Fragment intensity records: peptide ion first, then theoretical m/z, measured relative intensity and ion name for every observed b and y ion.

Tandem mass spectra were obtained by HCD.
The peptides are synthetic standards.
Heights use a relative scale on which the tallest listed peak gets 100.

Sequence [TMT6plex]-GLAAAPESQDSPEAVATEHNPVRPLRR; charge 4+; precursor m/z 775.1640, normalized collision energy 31
175.119, 12 <y1>
542.350, 25 <b4>
613.387, 100 <b5>
614.675, 25 <y16+++>
643.685, 6 <y17+++>
687.889, 12 <y11++>
723.408, 19 <y12++>
753.724, 6 <y20+++>
772.942, 12 <y13++>
808.461, 12 <y14++>
829.090, 12 <y22+++>
839.482, 25 <b7>
872.982, 6 <y15++>
921.508, 56 <y16++>
926.514, 6 <b8>
965.024, 25 <y17++>
1022.538, 19 <y18++>
1130.083, 6 <y20++>
1169.600, 12 <b10>
1256.632, 12 <b11>

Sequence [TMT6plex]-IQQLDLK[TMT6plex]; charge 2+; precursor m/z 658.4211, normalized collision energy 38
343.254, 58 <b1>
376.276, 42 <y1>
471.313, 38 <b2>
489.360, 100 <y2>
599.371, 30 <b3>
604.387, 28 <y3>
712.456, 17 <b4>
717.471, 22 <y4>
827.482, 61 <b5>
845.529, 14 <y5>
940.567, 11 <b6>
973.588, 23 <y6>

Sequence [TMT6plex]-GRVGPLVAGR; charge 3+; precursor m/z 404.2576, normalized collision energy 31
175.119, 50 <y1>
222.150, 29 <b2++>
232.140, 10 <y2>
300.195, 11 <b4++>
303.178, 60 <y3>
306.695, 12 <y6++>
348.721, 5 <b5++>
402.246, 100 <y4>
405.263, 100 <b6++>
454.798, 33 <b7++>
490.316, 17 <b8++>
515.330, 55 <y5>
518.827, 20 <b9++>
612.383, 39 <y6>
669.404, 40 <y7>
768.473, 18 <y8>
809.519, 10 <b6>
908.588, 4 <b7>

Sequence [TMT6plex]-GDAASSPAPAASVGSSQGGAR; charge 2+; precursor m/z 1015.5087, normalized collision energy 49
175.119, 19 <y1>
246.156, 2 <y2>
287.192, 10 <b1>
303.178, 2 <y3>
360.199, 5 <y4>
402.219, 100 <b2>
453.225, 2 <y10++>
473.256, 44 <b3>
488.258, 3 <y5>
544.293, 34 <b4>
575.290, 3 <y6>
631.325, 18 <b5>
662.322, 2 <y7>
700.350, 13 <y16++>
718.357, 14 <b6>
719.343, 8 <y8>
815.410, 1 <b7>
818.411, 3 <y9>
886.447, 8 <b8>
905.444, 3 <y10>
976.481, 2 <y11>
1047.518, 2 <y12>
1144.571, 4 <y13>
1312.660, 2 <y15>

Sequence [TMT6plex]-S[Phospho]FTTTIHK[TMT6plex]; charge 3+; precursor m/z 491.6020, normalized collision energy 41
257.171, 99 <y2++>
313.713, 5 <y3++>
364.237, 1 <y4++>
376.276, 100 <y1>
397.169, 10 <b1>
465.285, 2 <y6++>
513.335, 60 <y2>
544.237, 1 <b2>
626.419, 6 <y3>
727.466, 2 <y4>

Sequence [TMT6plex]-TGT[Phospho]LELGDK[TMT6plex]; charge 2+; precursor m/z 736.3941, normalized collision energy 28
331.218, 13 <b1>
376.276, 100 <y1>
388.239, 9 <b2>
491.303, 4 <y2>
548.324, 23 <y3>
569.253, 11 <b3>
661.408, 30 <y4>
790.451, 18 <y5>
811.380, 14 <b5>
903.535, 49 <y6>
924.464, 6 <b6>
981.486, 2 <b7>
1096.512, 16 <b8>
1141.570, 2 <y8>

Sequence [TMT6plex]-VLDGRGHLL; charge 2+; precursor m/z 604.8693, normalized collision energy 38
245.186, 5 <y2>
329.239, 51 <b1>
382.245, 7 <y3>
385.740, 12 <b5++>
414.250, 7 <b6++>
439.266, 13 <y4>
442.323, 40 <b2>
482.780, 37 <b7++>
539.322, 36 <b8++>
557.350, 75 <b3>
614.371, 5 <b4>
652.389, 100 <y6>
767.416, 12 <y7>
880.500, 27 <y8>

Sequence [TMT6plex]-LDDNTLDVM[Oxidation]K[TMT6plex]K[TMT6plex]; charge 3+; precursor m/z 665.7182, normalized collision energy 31
343.254, 20 <b1>
367.270, 8 <y2++>
376.276, 18 <y1>
440.788, 6 <y3++>
490.322, 99 <y4++>
547.836, 8 <y5++>
573.308, 52 <b3>
604.378, 7 <y6++>
654.902, 3 <y7++>
687.351, 10 <b4>
711.923, 40 <y8++>
733.534, 7 <y2>
769.437, 19 <y9++>
788.399, 15 <b5>
810.439, 9 <b10++>
826.950, 16 <y10++>
901.483, 10 <b6>
979.637, 3 <y4>
1016.510, 100 <b7>
1094.664, 4 <y5>
1115.578, 7 <b8>
1262.614, 2 <b9>
1619.871, 4 <b10>

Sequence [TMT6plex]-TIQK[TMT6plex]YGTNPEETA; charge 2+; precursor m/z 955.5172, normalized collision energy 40
191.103, 19 <y2>
331.218, 90 <b1>
444.302, 50 <b2>
546.241, 16 <y5>
572.361, 46 <b3>
575.355, 30 <b6++>
625.879, 26 <b7++>
682.901, 100 <b8++>
731.427, 15 <b9++>
795.948, 23 <b10++>
860.470, 9 <b11++>
929.618, 18 <b4>
1149.703, 7 <b6>
1364.794, 8 <b8>

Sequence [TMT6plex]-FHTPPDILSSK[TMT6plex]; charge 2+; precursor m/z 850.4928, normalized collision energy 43
376.276, 27 <y1>
377.239, 100 <b1>
463.308, 27 <y2>
514.298, 72 <b2>
543.324, 11 <y8++>
550.340, 49 <y3>
615.345, 20 <b3>
663.424, 27 <y4>
776.508, 23 <y5>
891.535, 7 <y6>
924.478, 5 <b6>
988.588, 23 <y7>
1085.640, 35 <y8>
1186.688, 3 <y9>